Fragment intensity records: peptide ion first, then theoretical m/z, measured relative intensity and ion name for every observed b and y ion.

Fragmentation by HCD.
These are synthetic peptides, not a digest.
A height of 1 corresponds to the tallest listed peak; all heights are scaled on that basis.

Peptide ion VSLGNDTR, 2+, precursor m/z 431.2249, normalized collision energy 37
175.119,0.221(y1) 187.108,0.184(b2)
276.167,0.606(y2) 338.175,0.004(y6++)
391.194,0.056(y3) 505.237,0.122(y4)
562.258,1.000(y5) 675.342,0.508(y6)
762.374,0.678(y7)

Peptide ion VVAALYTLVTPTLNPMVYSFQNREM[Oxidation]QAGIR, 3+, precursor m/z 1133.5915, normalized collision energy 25
175.119,0.129(y1) 199.144,0.112(b2)
270.181,0.207(b3) 341.218,0.279(b4)
454.302,0.264(b5) 617.366,0.159(b6)
718.413,0.180(b7) 831.497,0.196(b8)
930.566,0.104(b9) 971.967,0.063(y16++)
1028.988,0.076(y17++) 1184.580,1.000(y20++)
1235.104,0.788(y21++) 1284.639,0.665(y22++)
1341.181,0.117(y23++) 1391.704,0.231(y24++)
1473.236,0.069(y25++)

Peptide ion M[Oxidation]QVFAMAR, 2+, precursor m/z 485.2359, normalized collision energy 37
175.119,0.339(y1) 246.156,0.096(y2)
276.101,0.227(b2) 375.170,0.128(b3)
377.197,0.196(y3) 448.234,0.422(y4)
595.302,1.000(y5) 694.370,0.639(y6)
822.429,0.109(y7)

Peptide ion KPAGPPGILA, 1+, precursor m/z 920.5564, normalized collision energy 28
226.155,0.059(b2) 297.192,0.041(b3)
354.214,0.041(b4) 451.266,0.170(b5)
470.297,0.094(y5) 548.319,0.034(b6)
567.350,1.000(y6) 605.341,0.078(b7)
624.372,0.509(y7) 695.409,0.127(y8)
718.425,0.562(b8) 792.461,0.384(y9)
831.509,0.468(b9)

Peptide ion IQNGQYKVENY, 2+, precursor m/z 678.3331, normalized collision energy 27
182.081,0.497(y1) 242.150,0.879(b2)
296.124,0.303(y2) 356.193,0.193(b3)
425.167,0.053(y3) 541.273,0.074(b5)
621.791,0.143(y10++) 652.330,0.288(y5)
704.336,0.096(b6) 815.393,0.289(y6)
931.500,0.204(b8) 1000.473,0.325(y8)
1060.542,0.409(b9) 1114.516,1.000(y9)
1242.575,0.085(y10)

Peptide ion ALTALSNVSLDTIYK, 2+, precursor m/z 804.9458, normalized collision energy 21
147.113,0.301(y1) 185.128,0.251(b2)
286.176,0.317(b3) 310.176,0.479(y2)
357.213,0.505(b4) 470.297,0.431(b5)
524.308,0.214(y4) 639.335,0.247(y5)
712.885,0.888(y13++) 752.419,0.384(y6)
770.441,0.444(b8) 839.451,0.886(y7)
938.519,0.306(y8) 1052.562,0.684(y9)
1139.594,1.000(y10) 1252.678,0.490(y11)
1323.715,0.431(y12)

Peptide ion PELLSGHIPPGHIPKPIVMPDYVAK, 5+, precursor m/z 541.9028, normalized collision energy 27
147.113,0.032(y1) 218.150,0.050(y2)
227.103,0.093(b2) 317.218,0.030(y3)
340.187,0.051(b3) 346.684,0.366(y6++)
367.695,0.356(b7++) 412.205,0.059(y7++)
412.556,0.234(b12+++) 424.237,0.231(b8++)
450.251,0.145(b13+++) 453.271,0.020(b4)
472.764,0.075(b9++) 480.282,0.117(y4)
525.300,0.008(b15+++) 536.637,0.006(y14+++)
549.801,0.066(b11++) 557.651,0.007(b16+++)
566.807,0.067(y10++) 595.309,0.108(y5)
597.324,0.031(b6) 618.330,0.254(b12++)
620.346,0.091(y17+++) 628.368,0.142(b18+++)
630.855,0.017(y11++) 672.048,0.030(b19+++)
674.872,0.064(b13++) 679.381,0.089(y12++)
692.361,1.000(y6) 734.383,0.211(b7)
735.923,0.019(y13++) 742.742,0.022(b21+++)
789.440,0.007(y22+++) 823.402,0.157(y7)
847.467,0.157(b8) 881.490,0.012(y16++)
922.470,0.062(y8) 930.016,0.014(y17++)
942.049,0.017(b18++) 1035.554,0.008(y9)
1098.594,0.017(b11) 1132.607,0.069(y10)
1348.737,0.007(b13)

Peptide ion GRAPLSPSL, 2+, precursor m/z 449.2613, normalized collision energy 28
132.102,0.127(y1) 214.130,0.024(b2)
219.134,0.079(y2) 248.156,0.002(b5++)
285.167,0.031(b3) 291.672,0.034(b6++)
316.187,0.546(y3) 340.198,0.108(b7++)
382.220,0.009(b4) 383.714,0.073(b8++)
403.219,0.052(y4) 495.304,0.186(b5)
582.336,1.000(b6) 613.356,0.004(y6)
679.389,0.008(b7) 684.393,0.003(y7)
766.421,0.181(b8)

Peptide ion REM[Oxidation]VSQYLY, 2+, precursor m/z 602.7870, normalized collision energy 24
182.081,0.207(y1) 295.165,0.170(y2)
310.147,0.004(b5++) 374.176,0.061(b6++)
433.186,0.022(b3) 455.708,0.412(b7++)
458.229,0.030(y3) 512.250,0.137(b8++)
532.255,0.056(b4) 586.287,0.006(y4)
619.287,0.028(b5) 673.319,0.004(y5)
747.345,0.427(b6) 910.409,1.000(b7)
1023.493,0.328(b8)